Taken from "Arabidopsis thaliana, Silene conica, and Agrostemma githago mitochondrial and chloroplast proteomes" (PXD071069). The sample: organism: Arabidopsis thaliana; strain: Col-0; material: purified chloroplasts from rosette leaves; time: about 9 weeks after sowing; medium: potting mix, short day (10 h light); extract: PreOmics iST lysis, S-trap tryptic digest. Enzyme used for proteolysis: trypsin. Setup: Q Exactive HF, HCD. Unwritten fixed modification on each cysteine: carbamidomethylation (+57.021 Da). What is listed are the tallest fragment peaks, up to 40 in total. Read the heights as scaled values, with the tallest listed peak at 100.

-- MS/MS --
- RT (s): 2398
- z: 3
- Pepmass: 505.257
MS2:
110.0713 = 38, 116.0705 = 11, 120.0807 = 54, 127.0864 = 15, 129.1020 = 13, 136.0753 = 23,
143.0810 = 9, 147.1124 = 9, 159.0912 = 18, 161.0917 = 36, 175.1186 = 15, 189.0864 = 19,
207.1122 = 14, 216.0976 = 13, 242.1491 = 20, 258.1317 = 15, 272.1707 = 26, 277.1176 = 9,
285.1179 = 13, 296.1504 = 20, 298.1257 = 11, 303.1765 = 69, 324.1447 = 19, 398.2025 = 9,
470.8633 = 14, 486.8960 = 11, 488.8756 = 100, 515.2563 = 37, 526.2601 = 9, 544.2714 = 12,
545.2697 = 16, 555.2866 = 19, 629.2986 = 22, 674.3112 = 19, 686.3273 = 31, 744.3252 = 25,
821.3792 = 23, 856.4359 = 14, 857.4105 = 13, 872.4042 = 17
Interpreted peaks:
- y_1, 175.1186
- b_2, 242.1491
- y_4^2+, 258.1317
- y_2, 303.1765
- y_4, 515.2563
- b_5-18, 526.2601
- b_5, 544.2714
- y_5, 629.2986
- y_6, 744.3252
- y_7, 857.4105
Top candidate: IQSQSIIDNPDQR (0.99)
Elemental formula: C62H104N20O24; Precursor neutral mass: 1512.749 Da; Residues the ladder does not order: I1-Q2, S3-S5, P10-D11